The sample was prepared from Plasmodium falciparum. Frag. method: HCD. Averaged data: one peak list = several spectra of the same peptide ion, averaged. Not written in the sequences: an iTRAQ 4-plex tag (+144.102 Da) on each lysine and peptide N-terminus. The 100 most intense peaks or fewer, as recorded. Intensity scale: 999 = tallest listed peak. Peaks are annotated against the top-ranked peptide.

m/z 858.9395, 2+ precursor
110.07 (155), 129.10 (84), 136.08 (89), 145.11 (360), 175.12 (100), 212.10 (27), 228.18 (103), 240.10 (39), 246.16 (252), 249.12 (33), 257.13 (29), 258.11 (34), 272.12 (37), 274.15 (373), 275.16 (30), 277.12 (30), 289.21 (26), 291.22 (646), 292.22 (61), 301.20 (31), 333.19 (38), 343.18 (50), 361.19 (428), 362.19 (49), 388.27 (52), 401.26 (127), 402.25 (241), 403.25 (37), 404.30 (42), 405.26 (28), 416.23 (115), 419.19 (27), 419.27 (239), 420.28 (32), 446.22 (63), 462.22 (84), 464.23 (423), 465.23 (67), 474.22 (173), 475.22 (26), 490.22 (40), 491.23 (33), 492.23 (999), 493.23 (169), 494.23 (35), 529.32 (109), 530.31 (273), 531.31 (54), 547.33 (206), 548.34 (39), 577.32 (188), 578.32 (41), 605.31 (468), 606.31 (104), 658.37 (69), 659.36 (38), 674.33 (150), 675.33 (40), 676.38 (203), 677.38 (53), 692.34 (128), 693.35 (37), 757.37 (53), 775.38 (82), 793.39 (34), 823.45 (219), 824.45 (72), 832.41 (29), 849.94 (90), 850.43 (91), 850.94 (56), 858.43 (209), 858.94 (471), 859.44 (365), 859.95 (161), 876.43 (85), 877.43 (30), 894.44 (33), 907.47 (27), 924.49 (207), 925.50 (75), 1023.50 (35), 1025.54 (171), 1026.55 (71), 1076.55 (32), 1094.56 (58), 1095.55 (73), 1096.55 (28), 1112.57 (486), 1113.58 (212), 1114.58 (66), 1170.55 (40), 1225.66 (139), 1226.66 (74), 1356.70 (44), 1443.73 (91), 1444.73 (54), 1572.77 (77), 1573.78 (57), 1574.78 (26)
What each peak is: 291.22 y1 +K, 419.27 y2 +Q, 547.33 y3 +Q, 676.38 y4 +E, 823.45 y5 +F, 924.49 y6 +T, 1025.54 y7 +T, 1112.57 y8 +S, 1225.66 y9 +I, 1356.70 y10 +M, 1443.73 y11 +S, 274.15 b1 +E, 361.19 b2 +S, 492.23 b3 +M, 605.31 b4 +I, 692.34 b5 +S, 793.39 b6 +T, 894.44 b7 +T, 1170.55 b9 +FE, 401.26 y2-18, 402.25 y2-17, 529.32 y3-18, 530.31 y3-17, 658.37 y4-18, 659.36 y4-17, 907.47 y6-17, 1094.56 y8-18, 1095.55 y8-17, 343.18 b2-18, 474.22 b3-18, 674.33 b5-18, 775.38 b6-18, 876.43 b7-18, 1023.50 b8-18, 246.16 a1, 333.19 a2, 464.23 a3, 577.32 a4, 849.94 prec-18(2+), 858.94 prec(2+), 240.10 int. EQ-18, 249.12 int. TF, 257.13 int. QQ, 258.11 int. EQ, 277.12 int. FE, 419.19 int. SMIS, 145.11 tag ion, 275.16 b1 iso1, 292.22 y1 iso1, 362.19 b2 iso1, 403.25 y2-17 iso1, 420.28 y2 iso1, 465.23 a3 iso1, 475.22 b3-18 iso1, 493.23 b3 iso1, 494.23 b3 iso2, 531.31 y3-17 iso1, 548.34 y3 iso1, 578.32 a4 iso1, 606.31 b4 iso1, 675.33 b5-18 iso1, 677.38 y4 iso1, 693.35 b5 iso1, 824.45 y5 iso1, 850.43 prec-18(2+) iso1, 850.94 prec-18(2+) iso2, 859.44 prec(2+) iso1, 859.95 prec(2+) iso2, 877.43 b7-18 iso1, 925.50 y6 iso1, 1026.55 y7 iso1, 1096.55 y8-17 iso1, 1113.58 y8 iso1, 1114.58 y8 iso2, 1226.66 y9 iso1, 1444.73 y11 iso1
Match: ESMISTTFEQQK [99%]
Mods: only the fixed ones | Monoisotopic mass: 1715.8644 Da | Backbone bonds with an ion: 11 of 11 | Order not shown by the fragments: none